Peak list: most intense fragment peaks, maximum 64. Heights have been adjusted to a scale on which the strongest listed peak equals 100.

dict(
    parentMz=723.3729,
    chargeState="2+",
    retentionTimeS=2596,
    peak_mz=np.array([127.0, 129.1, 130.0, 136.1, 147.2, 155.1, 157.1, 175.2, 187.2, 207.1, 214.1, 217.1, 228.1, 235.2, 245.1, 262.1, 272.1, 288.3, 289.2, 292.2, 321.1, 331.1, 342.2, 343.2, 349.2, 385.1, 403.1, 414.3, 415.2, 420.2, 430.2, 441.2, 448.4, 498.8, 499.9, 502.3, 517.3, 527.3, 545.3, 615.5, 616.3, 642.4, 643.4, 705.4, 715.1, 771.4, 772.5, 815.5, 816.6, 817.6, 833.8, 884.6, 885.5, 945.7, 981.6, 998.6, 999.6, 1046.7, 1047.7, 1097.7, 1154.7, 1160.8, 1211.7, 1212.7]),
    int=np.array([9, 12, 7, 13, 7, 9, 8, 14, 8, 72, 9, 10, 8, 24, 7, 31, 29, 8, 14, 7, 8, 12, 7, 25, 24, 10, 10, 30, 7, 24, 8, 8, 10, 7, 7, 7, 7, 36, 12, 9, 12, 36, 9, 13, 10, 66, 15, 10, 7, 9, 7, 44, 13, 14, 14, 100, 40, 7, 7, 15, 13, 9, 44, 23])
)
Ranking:
1. SFGGVNLEDIAAPR (prob. 0.99)
Elemental formula: C63H100N18O21
Monoisotopic mass: 1444.7310 Da
Precursor mass error: +0.1 ppm
Intensity explained: 72%
Bonds covered: 12 of 13
Taxon: Ruminiclostridium cellulolyticum
Precursor neutral mass: 1444.731 Da
Residues whose order the peaks leave open: S1-F2
Identified fragments: {"y1": 175.2, "y2": 272.1, "y3": 343.2, "y4": 414.3, "y5": 527.3, "y6": 642.4, "y7": 771.4, "y8": 884.6, "y9": 998.6, "y9++": 499.9, "y10": 1097.7, "y11": 1154.7, "y12": 1211.7, "b2": 235.2, "b3": 292.2, "b4": 349.2, "b5": 448.4, "y1-H2O": 157.1, "y9-NH3": 981.6, "b2-H2O": 217.1, "b4-H2O": 331.1, "b5-H2O": 430.2, "b6-NH3": 545.3, "a2": 207.1, "a4": 321.1, "a5": 420.2, "y4 M+1": 415.2, "y6 M+1": 643.4, "y7 M+1": 772.5, "y8 M+1": 885.5, "y9 M+1": 999.6, "y12 M+1": 1212.7}

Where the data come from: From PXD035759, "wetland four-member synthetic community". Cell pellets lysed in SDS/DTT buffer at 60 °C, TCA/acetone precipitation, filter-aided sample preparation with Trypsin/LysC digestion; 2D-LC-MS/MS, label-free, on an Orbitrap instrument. Recorded for this sample: organism: Ruminiclostridium cellulolyticum + Desulfovibrio vulgaris + Methanospirillum hungatei + Methanosaeta concilii; strain: H10 + Hildenborough + JF-1 + GP6; material: cells (quad-culture cell pellet); medium: modified VM medium with 10 g/L cellulose. Protein cleavage by trypsin. Acquisition details: instrument LTQ Orbitrap Elite, fragmentation HCD. Fragment tolerance: 0.5 m/z.